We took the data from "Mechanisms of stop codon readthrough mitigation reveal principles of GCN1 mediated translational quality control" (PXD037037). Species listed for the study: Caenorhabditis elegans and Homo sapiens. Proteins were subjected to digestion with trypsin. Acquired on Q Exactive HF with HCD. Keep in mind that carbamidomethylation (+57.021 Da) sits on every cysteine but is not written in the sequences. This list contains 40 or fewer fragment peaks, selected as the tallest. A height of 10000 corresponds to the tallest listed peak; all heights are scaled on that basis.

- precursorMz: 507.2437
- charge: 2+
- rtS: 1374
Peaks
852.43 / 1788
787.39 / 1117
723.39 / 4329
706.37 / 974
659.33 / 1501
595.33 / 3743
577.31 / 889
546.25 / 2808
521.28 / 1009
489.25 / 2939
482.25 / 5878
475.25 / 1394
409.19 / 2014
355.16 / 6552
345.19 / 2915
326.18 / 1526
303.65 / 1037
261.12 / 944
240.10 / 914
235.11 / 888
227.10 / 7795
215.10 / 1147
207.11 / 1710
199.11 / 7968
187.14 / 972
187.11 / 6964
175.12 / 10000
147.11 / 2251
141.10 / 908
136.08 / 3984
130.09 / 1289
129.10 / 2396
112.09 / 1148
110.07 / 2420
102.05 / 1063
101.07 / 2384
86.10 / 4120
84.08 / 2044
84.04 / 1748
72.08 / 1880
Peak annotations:
- 175.12: y1+
- 409.19: y3+
- 546.25: y4+
- 659.33: y5+
- 787.39: y6+
- 227.10: b2+
- 355.16: b3+
- 345.19: y3-CH4SO+
- 482.25: y4-CH4SO+
- 595.33: y5-CH4SO+
- 723.39: y6-CH4SO+
- 852.43: y7-CH4SO+
- 199.11: a2+
- 475.25: precursor-CH4SO++
- 84.04: imm. E-H2O
- 86.10: imm. L/I
- 101.07: imm. Q
- 102.05: imm. E
- 110.07: imm. H
- 112.09: imm. R-NH3
Peptide candidates:
#1 PEQLHSM(+15.99)R (0.99)
PTMs: oxidation on M7; Chemical formula: C41H68N14O14S; Calculated mass: 1012.4760 Da; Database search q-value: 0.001; Source protein: Cytochrome c oxidase assembly factor 3 homolog, mitochondrial (COA3, Q9Y2R0); Residues: 32-39; Protein's organism: Homo sapiens; Neutral mass: 1012.473 Da; Cleavage: one end was not made by the enzyme